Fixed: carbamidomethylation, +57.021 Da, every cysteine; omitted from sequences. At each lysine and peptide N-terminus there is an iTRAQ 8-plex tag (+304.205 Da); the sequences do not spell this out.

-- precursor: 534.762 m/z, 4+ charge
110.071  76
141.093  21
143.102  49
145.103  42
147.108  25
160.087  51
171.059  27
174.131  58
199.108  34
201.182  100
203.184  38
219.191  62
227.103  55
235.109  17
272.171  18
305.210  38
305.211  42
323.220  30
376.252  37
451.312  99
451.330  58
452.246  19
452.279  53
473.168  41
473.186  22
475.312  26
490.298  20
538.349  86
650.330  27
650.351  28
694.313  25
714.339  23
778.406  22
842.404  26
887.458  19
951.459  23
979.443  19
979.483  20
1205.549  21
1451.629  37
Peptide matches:
  FM(+15.99)DQHPEMDFSK, high, 99%
Mods: oxidation on M2 | Chemical formula: C80[13C]14H142N22[15N]2O28S2 | Explained intensity: 36% | Backbone bonds with an ion: 8 of 11 | From protein: Nuclear migration protein nudC (Nudc, O35685) | Position in protein: 317-328 | Precursor neutral mass: 2135.019 Da | Order not fixed by the main ion series: M2-D3, P6-E7, M8-D9
Marked peaks: 110.071 immonium H | 305.211 cleaved tag | 451.312 y1+ | 452.279 b1+ | 473.168 PEMD internal | 538.349 y2+ | 714.339 b3+ | 842.404 b4+ | 951.459 a5+ | 979.443 b5+ | 1205.549 b7+ | 1451.629 b9+

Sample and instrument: Organism: Mus musculus. Digestion of the proteins employed trypsin. Which instrument? TripleTOF 5600.